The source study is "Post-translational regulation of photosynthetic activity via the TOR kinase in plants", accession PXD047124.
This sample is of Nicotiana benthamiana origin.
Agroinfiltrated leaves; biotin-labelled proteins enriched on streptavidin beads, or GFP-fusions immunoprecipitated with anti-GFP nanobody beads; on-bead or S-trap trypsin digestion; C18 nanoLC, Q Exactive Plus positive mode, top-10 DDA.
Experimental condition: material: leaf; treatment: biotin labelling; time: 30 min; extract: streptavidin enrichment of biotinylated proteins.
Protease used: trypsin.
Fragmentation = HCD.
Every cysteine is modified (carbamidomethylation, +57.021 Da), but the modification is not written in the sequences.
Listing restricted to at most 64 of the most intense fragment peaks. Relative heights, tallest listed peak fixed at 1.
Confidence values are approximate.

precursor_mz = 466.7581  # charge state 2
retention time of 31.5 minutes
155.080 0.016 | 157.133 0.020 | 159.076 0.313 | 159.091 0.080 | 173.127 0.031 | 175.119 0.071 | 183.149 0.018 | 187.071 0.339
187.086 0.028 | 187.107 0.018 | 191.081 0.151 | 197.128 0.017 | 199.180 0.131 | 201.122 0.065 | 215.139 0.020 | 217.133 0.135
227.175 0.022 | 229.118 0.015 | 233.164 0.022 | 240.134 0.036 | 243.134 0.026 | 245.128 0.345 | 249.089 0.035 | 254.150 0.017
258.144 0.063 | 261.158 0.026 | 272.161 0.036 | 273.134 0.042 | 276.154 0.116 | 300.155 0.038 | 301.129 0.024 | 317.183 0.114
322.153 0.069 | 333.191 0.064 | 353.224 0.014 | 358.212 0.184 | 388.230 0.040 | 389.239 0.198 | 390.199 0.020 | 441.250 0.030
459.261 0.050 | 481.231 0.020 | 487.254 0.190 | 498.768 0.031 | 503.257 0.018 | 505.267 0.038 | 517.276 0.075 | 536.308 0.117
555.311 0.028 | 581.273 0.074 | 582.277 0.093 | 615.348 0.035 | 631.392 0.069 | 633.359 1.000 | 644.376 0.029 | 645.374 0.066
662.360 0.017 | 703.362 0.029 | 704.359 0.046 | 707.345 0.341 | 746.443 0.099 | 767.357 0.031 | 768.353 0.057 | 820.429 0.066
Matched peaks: y2 +EK 276.154; y3 +L 389.239; y4 +F 536.308; y5 +P 633.359; y5^2+ 317.183; y6 +I 746.443; b2 +DA 187.071; b3 +I 300.155; y2-H2O 258.144; y5-H2O 615.348; a2 159.076; a3 272.161; int LE-CO 215.139; int PF-CO 217.133; int FL-CO 233.164; int LE 243.134; int PF 245.128; int FL 261.158; int IPF 358.212; int FLE 390.199; int PFLE 487.254
First choice: DAIPFLEK
Estimated probability: 99%
Could also be: nothing close
Calculated monoisotopic mass: 931.5015 Da
Precursor mass error: +0.2 ppm
Neutral mass: 931.502 Da
Order not fixed by the main ion series: D1-A2, E7-K8